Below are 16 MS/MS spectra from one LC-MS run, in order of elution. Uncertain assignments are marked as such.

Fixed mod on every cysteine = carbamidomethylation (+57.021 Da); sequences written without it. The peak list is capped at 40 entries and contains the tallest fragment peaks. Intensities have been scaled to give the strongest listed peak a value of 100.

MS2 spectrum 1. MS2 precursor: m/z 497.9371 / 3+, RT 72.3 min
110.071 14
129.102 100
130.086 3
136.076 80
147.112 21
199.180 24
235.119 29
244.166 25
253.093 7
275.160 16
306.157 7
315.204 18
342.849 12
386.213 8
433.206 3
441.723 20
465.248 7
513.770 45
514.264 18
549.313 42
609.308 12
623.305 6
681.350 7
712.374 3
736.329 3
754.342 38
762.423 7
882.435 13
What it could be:
- LLDHTTVYPHAPK, 0.99
Calculated mass: 1490.7882 Da; Intensity explained: 69%; Bonds covered: 6 of 12; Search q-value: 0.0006; From protein: Transcriptional accessory protein (yhgF, Q88R88); Measured neutral mass: 1490.789 Da
Fragment assignments:
110.071,immonium H
129.102,y(1)-H2O
130.086,y(1)-NH3
136.076,immonium Y
147.112,y(1)
199.180,a(2)
235.119,internal-PH
244.166,y(2)
253.093,internal-DH
275.160,y(5)++
306.157,internal-PHA
315.204,y(3)
549.313,y(5)
681.350,b(6)
712.374,y(6)
762.423,b(7)-H2O

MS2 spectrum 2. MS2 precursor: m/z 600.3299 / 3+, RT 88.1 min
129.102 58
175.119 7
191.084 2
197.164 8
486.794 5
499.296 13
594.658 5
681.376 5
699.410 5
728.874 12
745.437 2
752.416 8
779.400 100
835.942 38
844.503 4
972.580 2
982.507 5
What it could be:
- KITGSDRGDAVSLPLNR, 0.90
Calculated mass: 1797.9697 Da; Intensity explained: 65%; Bonds covered: 6 of 16; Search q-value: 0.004; From protein: Dehydrogenase (PP_1663, Q88MB1); Measured neutral mass: 1797.968 Da
Fragment assignments:
175.119,y(1)
499.296,y(4)
594.658,precursor-NH3+++
699.410,y(6)
728.874,y(14)++
779.400,y(15)++
835.942,y(16)++

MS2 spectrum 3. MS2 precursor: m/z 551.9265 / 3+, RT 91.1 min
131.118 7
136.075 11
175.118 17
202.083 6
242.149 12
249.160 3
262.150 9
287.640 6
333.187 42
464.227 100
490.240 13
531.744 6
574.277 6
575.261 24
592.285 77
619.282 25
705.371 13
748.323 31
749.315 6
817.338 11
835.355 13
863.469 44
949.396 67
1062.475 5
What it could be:
- ARFDEESNLQMASR, 0.99
Calculated mass: 1652.7577 Da; Intensity explained: 87%; Bonds covered: 10 of 13; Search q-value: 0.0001; From protein: Polyphosphate kinase (ppk, Q88CG4); Measured neutral mass: 1652.758 Da
Fragment assignments:
175.118,y(1)
202.083,internal-SN
242.149,internal-LQ
262.150,y(2)
287.640,y(5)-H2O++
333.187,y(3)
464.227,y(4)
490.240,b(4)
531.744,b(9)++
574.277,y(5)-H2O
575.261,y(5)-NH3
592.285,y(5)
619.282,b(5)
705.371,y(6)
748.323,b(6)
817.338,b(7)-H2O
835.355,b(7)
949.396,b(8)
1062.475,b(9)

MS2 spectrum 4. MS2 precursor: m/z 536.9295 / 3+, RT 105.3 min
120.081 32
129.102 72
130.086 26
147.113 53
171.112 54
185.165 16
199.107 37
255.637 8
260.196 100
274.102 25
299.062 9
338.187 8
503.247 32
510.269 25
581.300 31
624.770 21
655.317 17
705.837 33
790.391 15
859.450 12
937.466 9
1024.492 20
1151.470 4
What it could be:
- TPTGDLSFDDKGDLK, 0.99
Calculated mass: 1607.7679 Da; Intensity explained: 81%; Bonds covered: 9 of 14; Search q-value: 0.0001; From protein: Branched-chain amino acids ABC transporter-periplasmic leucine binding subunit (livK, Q88NR4); Measured neutral mass: 1607.767 Da
Fragment assignments:
120.081,immonium F
129.102,y(1)-H2O
130.086,y(1)-NH3
147.113,y(1)
171.112,a(2)
199.107,b(2)
260.196,y(2)
274.102,internal-TGD
338.187,y(6)++
503.247,y(14)+++
655.317,y(12)++
705.837,y(13)++
790.391,y(7)
937.466,y(8)
1024.492,y(9)

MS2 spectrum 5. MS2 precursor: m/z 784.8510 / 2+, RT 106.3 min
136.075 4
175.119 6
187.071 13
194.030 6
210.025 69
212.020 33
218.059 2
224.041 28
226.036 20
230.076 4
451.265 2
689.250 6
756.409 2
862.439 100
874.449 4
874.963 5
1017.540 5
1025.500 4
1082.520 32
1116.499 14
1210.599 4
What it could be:
- GDGEQGYPQADYLR, 0.99
Calculated mass: 1567.6903 Da; Intensity explained: 48%; Bonds covered: 7 of 13; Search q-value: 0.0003; From protein: Multifunctional CCA protein (cca, Q88QU2); Measured neutral mass: 1567.687 Da
Fragment assignments:
136.075,immonium Y
175.119,y(1)
187.071,internal-GE
230.076,b(3)
451.265,y(3)
689.250,b(7)-H2O
862.439,y(7)
1025.500,y(8)
1082.520,y(9)
1210.599,y(10)

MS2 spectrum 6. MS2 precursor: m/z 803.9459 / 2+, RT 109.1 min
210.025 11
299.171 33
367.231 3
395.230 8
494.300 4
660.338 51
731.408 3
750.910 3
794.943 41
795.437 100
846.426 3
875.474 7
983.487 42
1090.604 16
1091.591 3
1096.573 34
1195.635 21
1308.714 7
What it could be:
- QGLIVIHDDRIEKA, 0.90
Calculated mass: 1605.8839 Da; Intensity explained: 76%; Bonds covered: 6 of 13; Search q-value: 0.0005; From protein: S1 motif domain-containing protein (PP_4563, Q88EA3); Measured neutral mass: 1605.877 Da
Fragment assignments:
299.171,b(3)
395.230,b(4)-NH3
494.300,b(5)-NH3
731.408,y(6)
750.910,b(13)-NH3++
794.943,precursor-H2O++
795.437,precursor-NH3++
846.426,y(7)
983.487,y(8)
1096.573,y(9)
1195.635,y(10)
1308.714,y(11)

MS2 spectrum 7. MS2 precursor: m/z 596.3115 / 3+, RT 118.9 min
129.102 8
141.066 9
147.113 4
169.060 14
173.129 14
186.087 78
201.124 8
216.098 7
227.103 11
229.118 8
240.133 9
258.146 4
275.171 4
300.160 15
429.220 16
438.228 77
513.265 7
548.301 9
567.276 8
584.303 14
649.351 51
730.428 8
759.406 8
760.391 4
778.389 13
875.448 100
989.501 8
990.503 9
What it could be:
- ANVDLALTNPETSSVQK, 0.99
Calculated mass: 1785.9109 Da; Intensity explained: 85%; Bonds covered: 9 of 16; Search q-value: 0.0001; From protein: Acetyl-coenzyme A synthetase 1 (acsA1, Q88EH6); Measured neutral mass: 1785.913 Da
Fragment assignments:
129.102,y(1)-H2O
147.113,y(1)
169.060,b(2)-NH3
186.087,b(2)
201.124,internal-DL-CO
216.098,internal-TN
227.103,internal-PE
229.118,internal-DL
258.146,y(2)-NH3
275.171,y(2)
429.220,y(8)-H2O++
438.228,y(8)++
513.265,b(5)
548.301,y(5)
567.276,b(6)-NH3
584.303,b(6)
649.351,y(6)
760.391,y(7)-H2O
778.389,y(7)
875.448,y(8)

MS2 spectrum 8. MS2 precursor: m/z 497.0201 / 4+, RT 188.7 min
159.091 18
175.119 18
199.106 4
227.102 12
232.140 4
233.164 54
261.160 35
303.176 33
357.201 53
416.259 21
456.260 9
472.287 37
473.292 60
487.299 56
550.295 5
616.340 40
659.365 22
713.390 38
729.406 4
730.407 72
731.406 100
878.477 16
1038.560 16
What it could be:
- IGAIHSVVFGGFSPEALAGR, 0.90
Calculated mass: 1984.0530 Da; Intensity explained: 38%; Bonds covered: 8 of 19; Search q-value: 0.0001; From protein: Acetyl-coenzyme A synthetase 1 (acsA1, Q88EH6); Measured neutral mass: 1984.051 Da
Fragment assignments:
175.119,y(1)
232.140,y(2)
303.176,y(3)
357.201,y(7)++
416.259,y(4)
487.299,y(5)
616.340,y(6)
713.390,y(7)
1038.560,b(11)

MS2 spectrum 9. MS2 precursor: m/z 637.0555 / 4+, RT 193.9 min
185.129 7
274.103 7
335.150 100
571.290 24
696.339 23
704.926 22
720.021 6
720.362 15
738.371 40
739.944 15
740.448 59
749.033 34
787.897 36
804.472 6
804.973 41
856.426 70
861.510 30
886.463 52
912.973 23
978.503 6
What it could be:
- DGQSAMMIHVLQGERELISDCR, 0.90
Calculated mass: 2544.1883 Da; Intensity explained: 61%; Bonds covered: 9 of 21; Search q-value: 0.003; From protein: Chaperone protein HscA homolog (hscA, Q88PK4); Measured neutral mass: 2544.193 Da
Fragment assignments:
335.150,y(2)
571.290,y(14)+++
696.339,y(17)+++
720.021,y(18)+++
720.362,y(18)+++ M+1
738.371,y(12)++
749.033,y(19)+++
787.897,y(13)++
856.426,y(14)++
912.973,y(15)++
978.503,y(16)++

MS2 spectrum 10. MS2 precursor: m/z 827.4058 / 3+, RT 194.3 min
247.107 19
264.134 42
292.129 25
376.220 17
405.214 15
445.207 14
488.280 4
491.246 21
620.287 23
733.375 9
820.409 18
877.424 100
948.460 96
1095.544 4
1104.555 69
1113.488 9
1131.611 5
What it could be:
- QYLGYFDKDFVGVAGSIEDTQK, 0.65
- QYLGYFDKDFVGVAGSLEDTQK, 0.25
Mass alone cannot separate the I and L versions.
Measured neutral mass: 2479.196 Da
Fragment assignments for the first candidate:
264.134,a(2)
292.129,b(2)
376.220,y(3)
405.214,b(3)
445.207,b(4)-NH3
491.246,y(4)
620.287,y(5)
733.375,y(6)
820.409,y(7)
877.424,y(8)
948.460,y(9)
1104.555,y(11)
1113.488,b(9)-NH3

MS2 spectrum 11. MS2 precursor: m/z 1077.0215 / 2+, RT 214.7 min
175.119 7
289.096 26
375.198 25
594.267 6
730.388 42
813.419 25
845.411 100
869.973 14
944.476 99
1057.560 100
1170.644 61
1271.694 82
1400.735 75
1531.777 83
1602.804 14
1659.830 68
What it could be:
- YGICGAMETLLVDQQVAER, 0.99
Calculated mass: 2152.0293 Da; Intensity explained: 95%; Bonds covered: 12 of 18; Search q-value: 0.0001; From protein: Gamma-glutamyl phosphate reductase (proA, Q88DL4); Measured neutral mass: 2152.028 Da
Fragment assignments:
175.119,y(1)
289.096,internal-CGA
375.198,y(3)
730.388,y(6)
845.411,y(7)
944.476,y(8)
1057.560,y(9)
1170.644,y(10)
1271.694,y(11)
1400.735,y(12)
1531.777,y(13)
1602.804,y(14)
1659.830,y(15)

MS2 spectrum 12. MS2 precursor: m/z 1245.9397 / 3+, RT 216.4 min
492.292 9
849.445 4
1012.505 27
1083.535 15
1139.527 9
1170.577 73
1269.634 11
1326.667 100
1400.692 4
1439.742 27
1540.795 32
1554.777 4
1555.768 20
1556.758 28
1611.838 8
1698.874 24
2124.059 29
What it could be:
- (pyro)-QRVPANM(ox)STTGESSITSQYSATLGVSAYELDLFGR, 0.80
- QRVPANM(ox)SQTGESGITSQYSATVGVSAYELDLFGR, 0.05
The evidence is split between these peptides.
Measured neutral mass: 3734.797 Da
Fragment assignments for the first candidate:
492.292,y(4)
849.445,y(7)
1012.505,y(8)
1083.535,y(9)
1170.577,y(10)
1269.634,y(11)
1326.667,y(12)
1439.742,y(13)
1540.795,y(14)
1611.838,y(15)
1698.874,y(16)

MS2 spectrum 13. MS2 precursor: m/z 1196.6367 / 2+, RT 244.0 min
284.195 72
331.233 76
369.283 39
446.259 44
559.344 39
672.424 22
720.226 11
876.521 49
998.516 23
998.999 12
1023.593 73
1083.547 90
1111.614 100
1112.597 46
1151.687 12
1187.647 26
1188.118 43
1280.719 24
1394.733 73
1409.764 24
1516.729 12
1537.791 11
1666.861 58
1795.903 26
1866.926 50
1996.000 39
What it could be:
- LLGIEAEEQEEKFGFLLDALK, 0.99
Calculated mass: 2391.2573 Da; Intensity explained: 71%; Bonds covered: 15 of 20; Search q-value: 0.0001; From protein: Aspartate--tRNA(Asp/Asn) ligase (aspS, Q88NJ4); Measured neutral mass: 2391.259 Da
Fragment assignments:
284.195,b(3)
331.233,y(3)
446.259,y(4)
559.344,y(5)
672.424,y(6)
876.521,y(8)
1023.593,y(9)
1083.547,y(19)++
1151.687,y(10)
1187.647,precursor-H2O++
1188.118,precursor-NH3++
1280.719,y(11)
1409.764,y(12)
1516.729,b(13)
1666.861,y(14)
1795.903,y(15)
1866.926,y(16)
1996.000,y(17)

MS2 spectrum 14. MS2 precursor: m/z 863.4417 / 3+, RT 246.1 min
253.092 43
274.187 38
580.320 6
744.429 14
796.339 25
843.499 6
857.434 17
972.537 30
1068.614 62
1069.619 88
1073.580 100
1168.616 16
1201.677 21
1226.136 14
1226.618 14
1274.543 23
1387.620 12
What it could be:
- HDSDELVTTFELKTEVLLDEVR, 0.90
Calculated mass: 2587.3017 Da; Intensity explained: 68%; Bonds covered: 10 of 21; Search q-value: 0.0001; From protein: Aconitate hydratase B (acnB, Q88KF1); Measured neutral mass: 2587.303 Da
Fragment assignments:
253.092,b(2)
274.187,y(2)
744.429,y(6)
796.339,b(7)
843.499,y(7)
857.434,precursor-H2O+++
972.537,y(8)
1073.580,y(9)
1168.616,y(20)++
1201.677,y(10)
1226.136,y(21)++
1274.543,b(11)
1387.620,b(12)

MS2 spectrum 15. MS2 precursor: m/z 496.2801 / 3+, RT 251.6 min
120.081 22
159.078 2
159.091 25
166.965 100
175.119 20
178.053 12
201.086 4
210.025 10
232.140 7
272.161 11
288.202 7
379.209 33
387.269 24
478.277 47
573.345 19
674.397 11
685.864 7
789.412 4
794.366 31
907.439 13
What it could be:
- TGLIAEIDTWVLR, 0.99
Calculated mass: 1485.8191 Da; Intensity explained: 30%; Bonds covered: 8 of 12; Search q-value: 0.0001; From protein: cyclic-guanylate-specific phosphodiesterase (PP_0218, Q88RB5); Measured neutral mass: 1485.818 Da
Fragment assignments:
159.078,b(2)
159.091,immonium W
175.119,y(1)
272.161,b(3)
288.202,y(2)
387.269,y(3)
573.345,y(4)
674.397,y(5)
789.412,y(6)

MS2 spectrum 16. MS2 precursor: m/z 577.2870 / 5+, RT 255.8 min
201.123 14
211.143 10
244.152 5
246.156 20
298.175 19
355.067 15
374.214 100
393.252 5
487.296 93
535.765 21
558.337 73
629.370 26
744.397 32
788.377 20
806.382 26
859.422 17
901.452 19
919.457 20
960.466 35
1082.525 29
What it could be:
- GSHFYLTLYWAEALAAQTDDAALQAR, 0.90
Calculated mass: 2881.4035 Da; Intensity explained: 89%; Bonds covered: 11 of 25; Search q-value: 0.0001; From protein: Isocitrate dehydrogenase [NADP] (idh, Q88FS1); Measured neutral mass: 2881.399 Da
Fragment assignments:
244.152,y(4)++
246.156,y(2)
374.214,y(3)
487.296,y(4)
535.765,y(10)-H2O++
558.337,y(5)
629.370,y(6)
744.397,y(7)
788.377,b(7)-H2O
806.382,b(7)
859.422,y(8)
901.452,b(8)-H2O
919.457,b(8)
960.466,y(9)
1082.525,b(9)

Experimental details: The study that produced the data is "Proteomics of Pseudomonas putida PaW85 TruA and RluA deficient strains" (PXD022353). Sample species: Pseudomonas putida KT2440. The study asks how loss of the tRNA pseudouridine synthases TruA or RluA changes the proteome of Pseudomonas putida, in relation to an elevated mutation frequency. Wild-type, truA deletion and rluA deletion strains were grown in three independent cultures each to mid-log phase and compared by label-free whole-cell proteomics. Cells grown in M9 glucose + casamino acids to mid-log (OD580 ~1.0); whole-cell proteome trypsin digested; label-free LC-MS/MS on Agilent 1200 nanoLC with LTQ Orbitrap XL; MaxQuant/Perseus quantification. Sample conditions: strain: PaW85 (KT2440 isogenic); material: whole cells; genotype: truA deletion; medium: M9 glucose + casamino acids; time: mid-log phase. The peptides come from proteins digested with trypsin. The instrument in this experiment was LTQ Orbitrap XL.